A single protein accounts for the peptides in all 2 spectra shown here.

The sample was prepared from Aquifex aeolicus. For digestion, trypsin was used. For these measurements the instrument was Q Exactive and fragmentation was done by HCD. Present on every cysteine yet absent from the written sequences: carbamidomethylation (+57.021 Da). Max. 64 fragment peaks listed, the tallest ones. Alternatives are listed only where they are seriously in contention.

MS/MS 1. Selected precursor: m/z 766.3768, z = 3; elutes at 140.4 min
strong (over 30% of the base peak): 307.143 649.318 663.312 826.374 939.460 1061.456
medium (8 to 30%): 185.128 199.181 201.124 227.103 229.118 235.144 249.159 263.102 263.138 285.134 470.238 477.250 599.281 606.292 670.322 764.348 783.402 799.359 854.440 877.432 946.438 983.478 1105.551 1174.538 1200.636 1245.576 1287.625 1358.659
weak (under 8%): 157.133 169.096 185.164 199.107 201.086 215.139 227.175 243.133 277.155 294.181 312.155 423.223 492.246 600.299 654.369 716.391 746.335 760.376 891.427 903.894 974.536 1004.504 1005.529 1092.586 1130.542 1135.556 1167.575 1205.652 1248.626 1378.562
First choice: LAPPFQEAEFDIIYGEGICK
Match confidence: 99%
What each peak is: 307.143: y(2) +CK, 477.250: y(4) +GI, 606.292: y(5) +E, 663.312: y(6) +G, 826.374: y(7) +Y, 939.460: y(8) +I, 470.238: y(8)^2, 1167.575: y(10) +DI, 185.128: b(2) +LA, 783.402: b(7), 854.440: b(8) +A, 983.478: b(9) +E, 1130.542: b(10) +F, 1245.576: b(11) +D, 1358.659: b(12) +I, 157.133: a(2), 760.376: p-18^3, 169.096: int. AP, 199.181: int. II-28, 201.086: int. EA, 201.124: int. DI-28, 227.175: int. II, 229.118: int. DI, 249.159: int. IY-28, 263.102: int. FD, 277.155: int. IY, 599.281: int. PPFQE, 670.322: int. PPFQEA

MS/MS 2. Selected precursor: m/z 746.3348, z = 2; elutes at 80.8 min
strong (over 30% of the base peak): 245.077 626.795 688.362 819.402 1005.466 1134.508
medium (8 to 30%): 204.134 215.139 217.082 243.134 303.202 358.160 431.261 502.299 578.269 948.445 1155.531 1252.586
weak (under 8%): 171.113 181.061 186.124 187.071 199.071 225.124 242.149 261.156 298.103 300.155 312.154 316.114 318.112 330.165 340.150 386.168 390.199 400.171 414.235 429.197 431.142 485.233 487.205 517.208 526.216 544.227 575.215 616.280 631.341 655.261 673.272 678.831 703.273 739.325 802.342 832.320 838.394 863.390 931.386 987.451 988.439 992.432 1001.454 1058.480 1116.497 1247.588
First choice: DELEGEMGEAQVGK
Match confidence: 99%
What each peak is: 204.134: y(2) +GK, 303.202: y(3) +V, 431.261: y(4) +Q, 502.299: y(5) +A, 631.341: y(6) +E, 688.362: y(7) +G, 819.402: y(8) +M, 948.445: y(9) +E, 1005.466: y(10) +G, 1134.508: y(11) +E, 1247.588: y(12) +L, 245.077: b(2) +DE, 358.160: b(3) +L, 487.205: b(4) +E, 544.227: b(5) +G, 673.272: b(6) +E, 186.124: y(2)-18, 414.235: y(4)-17, 987.451: y(10)-18, 988.439: y(10)-17, 1116.497: y(11)-18, 340.150: b(3)-18, 526.216: b(5)-18, 655.261: b(6)-18, 217.082: a(2), 330.165: a(3), 187.071: int. EG, 215.139: int. EL-28, 225.124: int. EL-18, 243.134: int. EL, 298.103: int. EGE-18, 300.155: int. LEG, 316.114: int. EGE, 318.112: int. GEM, 386.168: int. GEAQ, 429.197: int. ELEG

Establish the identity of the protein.
Protein RecA (recA, O67905).

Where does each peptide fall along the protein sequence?
DELEGEMGEAQVGK (155-168), LAPPFQEAEFDIIYGEGICK (253-272).

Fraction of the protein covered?
34 of 345 residues covered (10%).